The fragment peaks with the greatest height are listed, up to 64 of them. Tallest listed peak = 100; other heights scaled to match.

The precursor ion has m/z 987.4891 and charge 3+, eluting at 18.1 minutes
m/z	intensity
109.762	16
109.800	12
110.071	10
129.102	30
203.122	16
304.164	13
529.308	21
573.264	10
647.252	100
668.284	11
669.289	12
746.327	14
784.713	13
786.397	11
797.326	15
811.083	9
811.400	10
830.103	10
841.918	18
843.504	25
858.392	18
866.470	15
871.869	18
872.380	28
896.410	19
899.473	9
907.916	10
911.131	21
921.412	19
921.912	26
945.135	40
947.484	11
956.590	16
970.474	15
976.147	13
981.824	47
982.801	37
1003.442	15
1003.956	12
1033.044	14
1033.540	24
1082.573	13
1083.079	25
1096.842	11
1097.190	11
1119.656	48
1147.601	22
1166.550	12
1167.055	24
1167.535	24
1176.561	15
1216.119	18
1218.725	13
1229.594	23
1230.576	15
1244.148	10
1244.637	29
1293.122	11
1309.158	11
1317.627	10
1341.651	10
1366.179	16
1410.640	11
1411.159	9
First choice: MVNEGHEVGNHTWNHVYLSKVPREK
Confidence: high
Other candidates: none
Modifications: none | Chemical formula: C130H198N40O38S | Calculated monoisotopic mass: 2959.4511 Da | Error: -1.9 ppm | Matched intensity: 37% | Bond coverage: 11 of 24 | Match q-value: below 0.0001 | Precursor neutral mass: 2959.445 Da
Ions assigned: 110.071 is immonium H | 129.102 is y(1)-H2O | 203.122 is a(2) | 529.308 is y(4) | 668.284 is b(6) | 746.327 is b(13)^2 | 797.326 is b(7) | 843.504 is y(7) | 871.869 is b(15)^2 | 921.412 is b(16)^2 | 921.912 is b(16)^2+i | 956.590 is y(8) | 981.824 is p-NH3^3 | 1033.044 is y(17)^2 | 1033.540 is y(17)^2+i | 1082.573 is y(18)^2 | 1083.079 is y(18)^2+i | 1119.656 is y(9) | 1167.055 is b(20)^2 | 1218.725 is y(10) | 1244.148 is y(21)^2

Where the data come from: Source organism: Akkermansia muciniphila ATCC BAA-835. Experimental condition: strain: MucT (ATCC BAA-835); material: cells; medium: basal medium; treatment: vehicle control; time: 21 h. Digest: trypsin. Tandem mass spectra were obtained on Orbitrap Exploris 480 by means of HCD fragmentation.